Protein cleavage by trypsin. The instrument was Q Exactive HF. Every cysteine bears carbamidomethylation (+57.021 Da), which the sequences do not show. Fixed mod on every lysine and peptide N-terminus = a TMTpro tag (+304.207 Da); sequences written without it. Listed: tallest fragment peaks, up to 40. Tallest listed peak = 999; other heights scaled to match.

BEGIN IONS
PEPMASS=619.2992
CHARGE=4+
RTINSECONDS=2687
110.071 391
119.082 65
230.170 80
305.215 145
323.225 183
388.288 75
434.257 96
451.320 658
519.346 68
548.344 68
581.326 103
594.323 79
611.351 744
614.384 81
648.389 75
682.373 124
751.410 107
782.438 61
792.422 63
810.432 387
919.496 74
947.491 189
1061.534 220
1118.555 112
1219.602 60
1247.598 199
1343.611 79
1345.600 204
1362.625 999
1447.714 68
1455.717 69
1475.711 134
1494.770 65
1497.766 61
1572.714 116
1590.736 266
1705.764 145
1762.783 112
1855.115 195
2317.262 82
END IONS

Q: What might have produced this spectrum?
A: {"EFTQHNGEDLDDGTCK": 0.99}

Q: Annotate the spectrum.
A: 110.071 = Imm-H; 305.215 = tag ion; 434.257 = b1; 451.320 = y1; 581.326 = b2; 594.323 = y2-17; 611.351 = y2; 682.373 = b3; 751.410 = y4-18; 782.438 = a4; 792.422 = b4-18; 810.432 = b4; 919.496 = a5; 947.491 = b5; 1061.534 = b6; 1118.555 = b7; 1219.602 = a8; 1247.598 = b8; 1345.600 = b9-17; 1362.625 = b9; 1447.714 = a10; 1475.711 = b10; 1572.714 = b11-18; 1590.736 = b11; 1705.764 = b12; 1762.783 = b13